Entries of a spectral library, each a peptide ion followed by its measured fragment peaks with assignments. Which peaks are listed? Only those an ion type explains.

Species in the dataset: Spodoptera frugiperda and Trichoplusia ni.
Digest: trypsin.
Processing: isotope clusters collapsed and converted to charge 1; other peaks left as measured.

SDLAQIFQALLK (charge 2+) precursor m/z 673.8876
120.081 19 imm(F)
203.066 27 b2
316.150 75 b3
387.189 20 b4
444.317 23 y4
719.448 100 y6
832.535 37 y7
960.588 31 y8
1031.631 42 y9
Probability: 99%

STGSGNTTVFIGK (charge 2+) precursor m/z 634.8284
129.102 54 y1-H2O
147.113 17 y1
161.092 58 a2
171.076 22 b2-H2O
171.112 19 int. IG
189.087 56 b2
204.134 91 y2
228.099 19 b3-H2O
317.218 21 y3
464.286 89 y4
563.356 17 y5
626.312 13 precursor-NH3^2
936.515 55 y9
1063.549 34 y11-NH3
1080.565 100 y11
Probability: 99%

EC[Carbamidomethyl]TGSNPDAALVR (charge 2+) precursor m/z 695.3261
159.076 2 int. TG
175.119 11 y1
262.085 5 a2
272.070 11 b2-H2O
274.187 4 y2
290.081 11 b2
360.149 1 int. TGSN
371.217 5 y7^2
373.117 5 b3-H2O
387.270 5 y3
430.140 4 b4-H2O
458.313 7 y4
517.168 1 b5-H2O
529.346 30 y5
644.372 7 y6
741.426 100 y7
855.465 29 y8
942.501 19 y9
999.520 38 y10
1100.571 54 y11
Probability: 99%

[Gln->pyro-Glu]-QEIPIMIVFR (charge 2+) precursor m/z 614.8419
175.119 7 y1
183.149 48 int. IP-CO
211.144 19 int. IP
421.256 26 y3
534.339 22 y4
536.308 6 a5
564.308 8 b5
665.381 83 y5
778.464 26 y6
875.517 100 y7
Probability: 99%

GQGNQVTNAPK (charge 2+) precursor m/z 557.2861
129.102 42 y1-H2O
130.086 17 y1-NH3
147.113 33 y1
169.060 71 b2-NH3
186.087 55 b2
226.154 12 y2-H2O
244.166 100 y2
315.204 15 y3
340.127 12 b4-NH3
357.154 11 b4
530.294 37 y5
629.363 30 y6
757.424 14 y7
928.484 13 y9
Probability: 99%